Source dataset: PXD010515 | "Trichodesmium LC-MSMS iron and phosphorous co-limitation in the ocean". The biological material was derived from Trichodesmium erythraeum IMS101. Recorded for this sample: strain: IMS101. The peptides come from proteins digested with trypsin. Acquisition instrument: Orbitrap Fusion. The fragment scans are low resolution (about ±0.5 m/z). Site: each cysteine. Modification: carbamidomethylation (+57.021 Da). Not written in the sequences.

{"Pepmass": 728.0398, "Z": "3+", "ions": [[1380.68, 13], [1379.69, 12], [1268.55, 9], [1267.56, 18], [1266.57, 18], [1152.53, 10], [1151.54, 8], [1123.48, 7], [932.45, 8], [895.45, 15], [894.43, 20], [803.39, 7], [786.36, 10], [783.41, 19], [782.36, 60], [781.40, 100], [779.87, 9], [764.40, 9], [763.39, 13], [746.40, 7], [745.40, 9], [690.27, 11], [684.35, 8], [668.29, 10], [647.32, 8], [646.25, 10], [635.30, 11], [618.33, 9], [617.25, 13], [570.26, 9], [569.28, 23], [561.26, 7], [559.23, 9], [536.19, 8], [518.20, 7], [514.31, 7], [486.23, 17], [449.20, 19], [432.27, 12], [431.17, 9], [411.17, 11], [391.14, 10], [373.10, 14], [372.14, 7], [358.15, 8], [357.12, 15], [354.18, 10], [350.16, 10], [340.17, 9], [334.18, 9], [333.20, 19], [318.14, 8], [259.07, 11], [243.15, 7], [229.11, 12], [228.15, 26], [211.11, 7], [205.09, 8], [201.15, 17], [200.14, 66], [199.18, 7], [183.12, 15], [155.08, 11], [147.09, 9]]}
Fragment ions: {"147.09": "y1+", "333.20": "y3+", "432.27": "y4+", "569.28": "y5+", "684.35": "y6+", "781.40": "y7+", "894.43": "y8+", "1151.54": "y10+", "1266.57": "y11+", "1379.69": "y12+", "228.15": "b2+", "357.12": "b3+", "486.23": "b4+", "803.39": "b7+", "763.39": "y7-H2O+", "211.11": "b2-NH3+", "340.17": "b3-NH3+", "786.36": "b7-NH3+", "200.14": "a2+", "690.27": "y12++ or y18+++", "570.26": "y5+ 13C", "782.36": "y7+ 13C", "1380.68": "y12+ 13C"}
Best match: NLEELGFIDEQIPDHVSVK [99%]
PTMs: none
Mass error: +1.0 ppm
Intensity explained: 54%
Bond coverage: 13 of 18
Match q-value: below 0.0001
Protein match: Carbamoyl phosphate synthase large chain (carB, Q110M4)
Protein positions: 878-896
Organism: Trichodesmium erythraeum
Precursor neutral mass: 2181.098 Da